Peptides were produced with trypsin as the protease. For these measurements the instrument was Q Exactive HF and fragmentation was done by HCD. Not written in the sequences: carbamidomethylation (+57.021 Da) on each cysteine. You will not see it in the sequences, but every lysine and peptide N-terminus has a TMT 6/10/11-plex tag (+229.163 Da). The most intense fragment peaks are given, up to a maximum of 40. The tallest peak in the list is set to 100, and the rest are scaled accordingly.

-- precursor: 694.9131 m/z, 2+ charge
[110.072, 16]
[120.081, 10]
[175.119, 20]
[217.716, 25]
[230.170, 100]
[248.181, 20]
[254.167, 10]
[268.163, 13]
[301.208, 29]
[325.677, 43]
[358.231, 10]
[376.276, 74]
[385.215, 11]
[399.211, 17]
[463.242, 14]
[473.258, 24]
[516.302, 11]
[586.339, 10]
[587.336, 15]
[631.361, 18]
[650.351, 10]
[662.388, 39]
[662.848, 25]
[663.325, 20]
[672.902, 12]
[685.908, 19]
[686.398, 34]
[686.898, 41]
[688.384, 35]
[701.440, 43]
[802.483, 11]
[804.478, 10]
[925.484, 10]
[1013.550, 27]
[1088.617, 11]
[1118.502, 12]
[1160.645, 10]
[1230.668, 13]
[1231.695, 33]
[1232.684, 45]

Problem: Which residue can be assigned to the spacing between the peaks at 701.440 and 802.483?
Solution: The interval measures 101.043 and matches threonine (T), residue mass 101.048.

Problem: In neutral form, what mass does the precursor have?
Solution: 1387.812 Da [(m/z − 1.00728) × 2].

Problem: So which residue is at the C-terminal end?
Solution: Lysine, K.

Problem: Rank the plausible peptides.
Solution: ATNATPLDK
Certainty: 0.99

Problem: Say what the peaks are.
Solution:
230.170	intact tag
301.208	b_1
376.276	y_1
516.302	b_3
587.336	b_4
685.908	precursor-H2O²⁺
686.398	precursor-NH3²⁺
686.898	precursor-NH3²⁺ 13C
688.384	b_5
701.440	y_4
802.483	y_5
1013.550	b_8
1088.617	y_8

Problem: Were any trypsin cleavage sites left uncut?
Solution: Missed sites: 0.